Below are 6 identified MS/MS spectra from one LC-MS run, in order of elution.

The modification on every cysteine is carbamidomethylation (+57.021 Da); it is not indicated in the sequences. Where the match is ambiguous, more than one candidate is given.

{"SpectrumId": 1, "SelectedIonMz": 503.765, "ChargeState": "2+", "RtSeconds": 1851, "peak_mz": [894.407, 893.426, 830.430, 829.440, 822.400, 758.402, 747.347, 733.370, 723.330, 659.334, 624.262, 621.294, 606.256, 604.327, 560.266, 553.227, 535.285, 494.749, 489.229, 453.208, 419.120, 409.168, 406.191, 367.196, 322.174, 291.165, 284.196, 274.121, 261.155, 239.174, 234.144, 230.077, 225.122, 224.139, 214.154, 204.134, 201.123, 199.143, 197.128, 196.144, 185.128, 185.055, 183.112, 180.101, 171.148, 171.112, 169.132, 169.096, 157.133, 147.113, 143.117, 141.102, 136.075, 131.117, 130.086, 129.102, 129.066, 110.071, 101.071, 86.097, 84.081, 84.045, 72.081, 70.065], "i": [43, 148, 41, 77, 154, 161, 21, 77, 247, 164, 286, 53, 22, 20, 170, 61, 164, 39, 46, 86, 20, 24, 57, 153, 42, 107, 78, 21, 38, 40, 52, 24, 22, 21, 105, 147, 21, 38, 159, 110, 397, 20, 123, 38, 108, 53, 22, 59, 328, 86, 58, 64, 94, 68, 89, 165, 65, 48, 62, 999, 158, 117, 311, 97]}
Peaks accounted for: 147.113: y1 | 234.144: y2 | 291.165: y3 | 406.191: y4 | 553.227: y5 | 624.262: y6 | 723.330: y7 | 822.400: y8 | 185.128: b2 | 284.196: b3 | 129.102: y1-H2O | 130.086: y1-NH3 | 489.229: y5-CH4SO | 560.266: y6-CH4SO | 606.256: y6-H2O | 659.334: y7-CH4SO | 758.402: y8-CH4SO | 829.440: y9-CH4SO | 157.133: a2 | 143.117: int. AV-CO | 171.112: int. AV | 171.148: int. VV-CO | 199.143: int. VV | 72.081: imm(V) | 84.081: imm(K-NH3) | 86.097: imm(L/I)
Proposed peptides:
#1 IAVVAM[Oxidation]DGSK 0.99
Explained intensity: 64%

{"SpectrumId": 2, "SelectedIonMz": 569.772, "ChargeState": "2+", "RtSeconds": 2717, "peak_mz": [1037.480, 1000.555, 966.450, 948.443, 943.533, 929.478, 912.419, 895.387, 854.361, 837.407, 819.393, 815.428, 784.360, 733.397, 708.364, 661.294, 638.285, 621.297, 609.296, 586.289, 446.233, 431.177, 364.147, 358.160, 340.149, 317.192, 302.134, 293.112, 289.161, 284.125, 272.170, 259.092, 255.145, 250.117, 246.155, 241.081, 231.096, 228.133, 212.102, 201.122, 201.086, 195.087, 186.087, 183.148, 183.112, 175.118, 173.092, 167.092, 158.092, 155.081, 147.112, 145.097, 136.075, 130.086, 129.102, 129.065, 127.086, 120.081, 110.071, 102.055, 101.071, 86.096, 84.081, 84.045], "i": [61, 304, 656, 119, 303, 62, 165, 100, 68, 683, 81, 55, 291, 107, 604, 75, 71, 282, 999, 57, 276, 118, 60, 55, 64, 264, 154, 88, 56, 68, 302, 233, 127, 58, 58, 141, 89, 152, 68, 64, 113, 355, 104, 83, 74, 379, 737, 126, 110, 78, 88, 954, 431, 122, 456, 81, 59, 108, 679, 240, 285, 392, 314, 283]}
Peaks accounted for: 175.118: y1 | 246.155: y2 | 317.192: y3 | 446.233: y4 | 609.296: y5 | 708.364: y6 | 837.407: y7 | 966.450: y8 | 1037.480: y9 | 173.092: b2 | 302.134: b3 | 431.177: b4 | 158.092: y1-NH3 | 819.393: y7-H2O | 948.443: y8-H2O | 155.081: b2-H2O | 284.125: b3-H2O | 145.097: a2 | 201.086: int. AE | 231.096: int. EE-CO | 241.081: int. EE-H2O | 259.092: int. EE | 293.112: int. YE | 340.149: int. EEV-H2O | 358.160: int. EEV | 364.147: int. YEA | 84.045: imm(E-H2O) | 102.055: imm(E) | 136.075: imm(Y)
Proposed peptides:
#1 TAEEVYEAAR 0.99
Explained intensity: 57%

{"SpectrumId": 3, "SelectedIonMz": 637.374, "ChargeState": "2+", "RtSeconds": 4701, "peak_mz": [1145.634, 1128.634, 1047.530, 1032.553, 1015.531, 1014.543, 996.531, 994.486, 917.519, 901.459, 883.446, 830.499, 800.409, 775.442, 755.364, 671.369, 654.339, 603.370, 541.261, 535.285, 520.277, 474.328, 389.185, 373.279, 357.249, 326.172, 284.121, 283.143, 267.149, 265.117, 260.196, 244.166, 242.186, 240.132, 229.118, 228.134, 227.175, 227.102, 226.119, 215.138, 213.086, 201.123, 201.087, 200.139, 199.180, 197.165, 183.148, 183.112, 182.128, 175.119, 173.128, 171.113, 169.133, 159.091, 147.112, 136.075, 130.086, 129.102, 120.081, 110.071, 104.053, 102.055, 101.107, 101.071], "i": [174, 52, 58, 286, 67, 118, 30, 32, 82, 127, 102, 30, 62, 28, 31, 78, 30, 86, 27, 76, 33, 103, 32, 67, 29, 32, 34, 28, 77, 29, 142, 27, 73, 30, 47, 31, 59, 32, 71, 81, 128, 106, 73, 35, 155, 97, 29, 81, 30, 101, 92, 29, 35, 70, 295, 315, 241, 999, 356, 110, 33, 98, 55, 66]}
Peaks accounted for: 147.112: y1 | 260.196: y2 | 373.279: y3 | 474.328: y4 | 603.370: y5 | 830.499: y7 | 917.519: y8 | 1032.553: y9 | 1145.634: y10 | 242.186: b2 | 671.369: b6 | 800.409: b7 | 901.459: b8 | 1014.543: b9 | 129.102: y1-H2O | 130.086: y1-NH3 | 1015.531: y9-NH3 | 541.261: b5-NH3 | 654.339: b6-NH3 | 883.446: b8-H2O | 996.531: b9-H2O | 101.107: a1 | 102.055: imm(E)
Proposed peptides:
#1 KLDSNIETLLK 0.99
Explained intensity: 54%

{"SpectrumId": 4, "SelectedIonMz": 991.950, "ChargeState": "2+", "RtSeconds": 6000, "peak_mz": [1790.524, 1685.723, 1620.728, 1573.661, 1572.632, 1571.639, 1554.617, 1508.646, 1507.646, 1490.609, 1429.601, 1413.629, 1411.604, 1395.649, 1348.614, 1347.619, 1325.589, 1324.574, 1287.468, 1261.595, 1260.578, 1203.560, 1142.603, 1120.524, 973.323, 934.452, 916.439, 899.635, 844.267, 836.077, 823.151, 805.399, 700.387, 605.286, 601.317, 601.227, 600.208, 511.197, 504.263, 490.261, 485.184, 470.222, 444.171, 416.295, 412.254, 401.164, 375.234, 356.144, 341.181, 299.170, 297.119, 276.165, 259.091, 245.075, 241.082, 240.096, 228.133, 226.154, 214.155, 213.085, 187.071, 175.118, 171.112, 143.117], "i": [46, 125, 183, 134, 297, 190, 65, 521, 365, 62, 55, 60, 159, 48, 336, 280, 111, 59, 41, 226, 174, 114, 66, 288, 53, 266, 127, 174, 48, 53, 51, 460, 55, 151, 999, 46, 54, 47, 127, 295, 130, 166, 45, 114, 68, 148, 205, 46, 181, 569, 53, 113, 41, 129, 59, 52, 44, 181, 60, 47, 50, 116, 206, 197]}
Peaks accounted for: 175.118: y1 | 276.165: y2 | 375.234: y3 | 490.261: y4 | 605.286: y5 | 805.399: y7 | 934.452: y8 | 1120.524: y9 | 1324.574: y11 | 1411.604: y12 | 1571.639: y13 | 171.112: b2 | 299.170: b3 | 412.254: b4 | 916.439: y8-H2O | 1203.560: y10-CH4SO | 1260.578: y11-CH4SO | 1347.619: y12-CH4SO | 1507.646: y13-CH4SO | 1554.617: y13-NH3 | 1620.728: y14-CH4SO | 143.117: a2 | 1348.614: y12-CH4SO isotope | 1508.646: y13-CH4SO isotope | 1572.632: y13 isotope
Proposed peptides:
#1 AVQICSGM[Oxidation]WESLDDVTR 0.99
Explained intensity: 58%

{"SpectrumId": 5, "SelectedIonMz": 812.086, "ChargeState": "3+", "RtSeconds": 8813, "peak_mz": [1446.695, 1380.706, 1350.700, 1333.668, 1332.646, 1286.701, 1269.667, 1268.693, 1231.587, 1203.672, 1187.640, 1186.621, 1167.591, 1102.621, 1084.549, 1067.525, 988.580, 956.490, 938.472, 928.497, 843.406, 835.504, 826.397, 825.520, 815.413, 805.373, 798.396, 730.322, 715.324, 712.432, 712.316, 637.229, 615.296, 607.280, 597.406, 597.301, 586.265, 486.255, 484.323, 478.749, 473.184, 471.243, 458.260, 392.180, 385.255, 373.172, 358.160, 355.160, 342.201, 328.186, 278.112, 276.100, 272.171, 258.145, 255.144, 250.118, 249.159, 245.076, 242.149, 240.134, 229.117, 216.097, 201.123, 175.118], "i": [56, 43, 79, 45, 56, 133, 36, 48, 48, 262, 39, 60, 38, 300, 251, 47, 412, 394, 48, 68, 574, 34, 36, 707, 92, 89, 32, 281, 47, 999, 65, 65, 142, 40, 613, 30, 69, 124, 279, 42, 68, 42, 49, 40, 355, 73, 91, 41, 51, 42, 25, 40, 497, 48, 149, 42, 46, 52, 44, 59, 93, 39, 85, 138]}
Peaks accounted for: 175.118: y1 | 272.171: y2 | 385.255: y3 | 484.323: y4 | 597.406: y5 | 712.432: y6 | 825.520: y7 | 988.580: y8 | 1102.621: y9 | 1203.672: y10 | 1350.700: y11 | 258.145: b2 | 373.172: b3 | 486.255: b4 | 615.296: b5 | 730.322: b6 | 843.406: b7 | 956.490: b8 | 478.749: b8++ | 1084.549: b9 | 1231.587: b10 | 805.373: b13++ | 255.144: y2-NH3 | 1286.701: y11-CH4SO | 1333.668: y11-NH3 | 240.134: b2-H2O | 355.160: b3-H2O | 712.316: b6-H2O | 938.472: b8-H2O | 1067.525: b9-NH3 | 1167.591: b10-CH4SO | 715.324: b12-NH3++ | 458.260: a4 | 815.413: a7 | 928.497: a8 | 201.123: int. DI-CO | 216.097: int. TN | 229.117: int. DI | 242.149: int. LQ | 245.076: int. ED | 250.118: int. NY-CO | 276.100: int. QM[Oxidation] | 278.112: int. NY | 328.186: int. DLV | 342.201: int. DLL | 358.160: int. EDI | 392.180: int. YID | 471.243: int. IEDL | 473.184: int. DIED
Proposed peptides:
#1 KEDIEDLLQM[Oxidation]TNYIDLVIPR 0.99
Explained intensity: 92%

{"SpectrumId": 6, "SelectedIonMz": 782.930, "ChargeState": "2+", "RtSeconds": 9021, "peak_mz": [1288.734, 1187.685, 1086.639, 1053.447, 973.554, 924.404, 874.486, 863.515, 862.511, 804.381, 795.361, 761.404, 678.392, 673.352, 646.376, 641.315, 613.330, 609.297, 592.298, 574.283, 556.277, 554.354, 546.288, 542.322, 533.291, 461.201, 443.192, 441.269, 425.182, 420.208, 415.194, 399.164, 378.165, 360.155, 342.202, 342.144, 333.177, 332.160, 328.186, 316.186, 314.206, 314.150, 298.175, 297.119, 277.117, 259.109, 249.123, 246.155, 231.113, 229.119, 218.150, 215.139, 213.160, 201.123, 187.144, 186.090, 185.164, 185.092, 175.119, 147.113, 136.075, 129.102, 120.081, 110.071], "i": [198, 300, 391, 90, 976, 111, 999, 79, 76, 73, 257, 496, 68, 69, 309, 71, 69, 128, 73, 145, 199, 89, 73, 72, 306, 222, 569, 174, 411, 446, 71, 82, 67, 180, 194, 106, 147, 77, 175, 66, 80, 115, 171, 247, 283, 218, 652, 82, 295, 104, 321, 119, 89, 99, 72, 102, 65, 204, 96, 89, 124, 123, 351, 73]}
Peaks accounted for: 147.113: y1 | 218.150: y2 | 333.177: y3 | 420.208: y4 | 533.291: y5 | 646.376: y6 | 761.404: y7 | 874.486: y8 | 973.554: y9 | 1086.639: y10 | 1187.685: y11 | 1288.734: y12 | 277.117: b2 | 378.165: b3 | 592.298: b5 | 129.102: y1-H2O | 201.123: y2-NH3 | 259.109: b2-H2O | 360.155: b3-H2O | 461.201: b4-H2O | 574.283: b5-H2O | 673.352: b6-H2O | 249.123: a2 | 185.164: int. LV-CO | 187.144: int. TL-CO | 213.160: int. LV | 215.139: int. TL | 229.119: int. ID | 298.175: int. TTL-H2O | 314.206: int. TLV | 316.186: int. TTL | 328.186: int. VID | 342.202: int. IDI | 441.269: int. LVID | 120.081: imm(F)
Proposed peptides:
#1 EFTTLVIDILSDAK 0.99
Explained intensity: 68%
Looks chimeric with: AFVHWYVGEGM[Oxidation]EEGEFSEAR [z=3] - 175.119: y1 | 246.155: y2 | 609.297: y5 | 641.315: b5 | 795.361: y7 | 804.381: b6 | 924.404: y8 | 1053.447: y9

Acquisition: The origin of the sample is Mytilus edulis. Recorded for this sample: material: digestive gland mitochondria; extract: phosphoprotein enrichment; treatment: normoxic control. For digestion, trypsin was used. Analysis was carried out on Q Exactive.